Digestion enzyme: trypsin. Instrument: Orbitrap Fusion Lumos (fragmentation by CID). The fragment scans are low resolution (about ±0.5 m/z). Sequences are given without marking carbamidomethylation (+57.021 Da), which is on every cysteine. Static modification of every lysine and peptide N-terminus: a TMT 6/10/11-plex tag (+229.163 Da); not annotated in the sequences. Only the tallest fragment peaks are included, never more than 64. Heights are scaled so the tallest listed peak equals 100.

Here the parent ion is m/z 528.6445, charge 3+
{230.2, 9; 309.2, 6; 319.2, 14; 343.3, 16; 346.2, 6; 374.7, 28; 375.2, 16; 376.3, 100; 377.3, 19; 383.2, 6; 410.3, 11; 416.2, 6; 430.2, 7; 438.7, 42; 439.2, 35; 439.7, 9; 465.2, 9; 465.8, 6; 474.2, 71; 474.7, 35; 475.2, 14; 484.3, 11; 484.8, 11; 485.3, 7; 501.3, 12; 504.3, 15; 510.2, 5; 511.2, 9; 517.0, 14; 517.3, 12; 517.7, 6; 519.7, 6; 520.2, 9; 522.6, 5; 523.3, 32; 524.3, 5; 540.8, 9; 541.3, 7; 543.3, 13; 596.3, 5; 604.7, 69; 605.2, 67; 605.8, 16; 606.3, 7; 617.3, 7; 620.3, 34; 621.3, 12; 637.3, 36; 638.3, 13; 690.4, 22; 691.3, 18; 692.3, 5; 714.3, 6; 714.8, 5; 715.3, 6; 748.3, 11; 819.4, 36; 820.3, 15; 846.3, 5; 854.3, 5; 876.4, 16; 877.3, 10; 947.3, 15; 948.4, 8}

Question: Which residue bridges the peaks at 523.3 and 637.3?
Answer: With a residue mass of 114.0, asparagine (N) matches the gap of 114.0.

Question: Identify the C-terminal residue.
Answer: Lysine (K).

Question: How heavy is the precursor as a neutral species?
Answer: 1582.912 Da, found by subtracting 1.00728 from the m/z and multiplying the difference by 3.

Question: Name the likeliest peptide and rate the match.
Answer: ISLFEGANFK - almost certain

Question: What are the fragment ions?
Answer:
- 319.2: y3^2
- 343.3: b1
- 376.3: y1
- 377.3: y1+i
- 383.2: y5^2
- 410.3: b5^2
- 430.2: b2
- 438.7: b6^2
- 465.2: b7-H2O^2
- 474.2: b7^2
- 523.3: y2
- 524.3: y2+i
- 543.3: b3
- 604.7: b9^2
- 637.3: y3
- 638.3: y3+i
- 690.4: b4
- 819.4: b5
- 820.3: b5+i
- 876.4: b6
- 877.3: b6+i
- 947.3: b7
- 948.4: b7+i

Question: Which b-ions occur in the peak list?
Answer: b1, b2, b3, b4, b5, b6, b7 and b9.

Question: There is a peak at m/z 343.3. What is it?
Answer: m/z 343.3: b1, the first residue (I), charge 1+.

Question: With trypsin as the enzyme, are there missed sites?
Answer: The peptide contains none.